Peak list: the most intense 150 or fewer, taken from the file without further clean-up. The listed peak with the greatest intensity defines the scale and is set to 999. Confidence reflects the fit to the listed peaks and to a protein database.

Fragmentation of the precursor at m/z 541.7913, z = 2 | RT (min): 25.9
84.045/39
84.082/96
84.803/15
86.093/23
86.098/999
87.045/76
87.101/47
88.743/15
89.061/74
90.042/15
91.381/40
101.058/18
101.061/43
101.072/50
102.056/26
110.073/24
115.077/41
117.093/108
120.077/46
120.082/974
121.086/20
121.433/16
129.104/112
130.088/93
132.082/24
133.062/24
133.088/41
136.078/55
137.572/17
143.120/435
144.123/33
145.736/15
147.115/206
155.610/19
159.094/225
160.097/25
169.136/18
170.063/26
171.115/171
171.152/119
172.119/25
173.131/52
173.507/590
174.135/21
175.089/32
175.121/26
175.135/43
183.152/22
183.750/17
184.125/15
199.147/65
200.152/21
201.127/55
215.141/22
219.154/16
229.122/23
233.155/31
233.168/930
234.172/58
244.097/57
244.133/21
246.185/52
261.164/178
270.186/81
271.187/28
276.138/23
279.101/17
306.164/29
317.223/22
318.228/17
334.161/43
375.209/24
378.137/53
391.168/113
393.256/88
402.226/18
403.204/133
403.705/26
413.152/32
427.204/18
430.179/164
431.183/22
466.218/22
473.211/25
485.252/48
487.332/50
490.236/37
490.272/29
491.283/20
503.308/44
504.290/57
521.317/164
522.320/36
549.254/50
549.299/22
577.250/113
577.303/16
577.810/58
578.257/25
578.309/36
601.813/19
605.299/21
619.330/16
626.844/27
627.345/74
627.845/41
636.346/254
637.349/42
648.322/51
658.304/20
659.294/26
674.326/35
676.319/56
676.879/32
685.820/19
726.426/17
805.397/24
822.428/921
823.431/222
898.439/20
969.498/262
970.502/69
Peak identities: 86.10 is imm L/I, 120.08 is imm F, 233.17 is a(2)+, 822.43 is y(6)+, 969.50 is y(7)+, 636.35 is y(5)+, 159.09 is imm W, 823.43 is y(6)+ isotope, 147.12 is y(1)+, 261.16 is b(2)+, 430.18 is WDQ internal, 521.32 is y(4)+, 403.20 is y(6)-NH3++, 391.17 is DQF internal, 577.25 is FWDQ internal, 129.10 is y(1)-H2O+, 84.08 is imm K-NH3, 130.09 is y(1)-NH3+, 393.26 is y(3)+, 970.50 is y(7)+ isotope, 234.17 is a(2)+ isotope, 504.29 is y(4)-NH3+, 244.10 is DQ internal, 246.19 is y(2)+, 101.07 is imm Q, 485.25 is y(7)++, 87.10 is imm L/I isotope, 503.31 is y(4)-H2O+, 334.16 is FW internal, 637.35 is y(5)+ isotope, 84.05 is imm Q-NH3, 490.24 is DQFV internal, 522.32 is y(4)+ isotope, 306.16 is FW-CO internal, 403.71 is y(6)-NH3++ isotope, 578.26 is FWDQ internal isotope, 160.10 is imm W isotope, 375.21 is QFV internal, 805.40 is y(6)-NH3+, 276.14 is QF internal, 431.18 is WDQ internal isotope, 121.09 is imm F isotope
Best candidate: LFWDQFVK
Probability: 0.99
Mods: none
Calculated mass: 1081.5597 Da
Precursor error: +7.7 ppm
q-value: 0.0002
Source protein: Oxalate--CoA ligase (PCS60, P38137)
Protein's organism: Saccharomyces cerevisiae
Neutral mass: 1081.568 Da

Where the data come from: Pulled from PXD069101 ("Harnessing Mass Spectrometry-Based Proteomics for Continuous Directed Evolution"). The sample was taken from Saccharomyces cerevisiae. The sample: method: nano C18 LC, Orbitrap Fusion DDA, label-free. Proteolysis: trypsin. Ion dissociation was performed by HCD.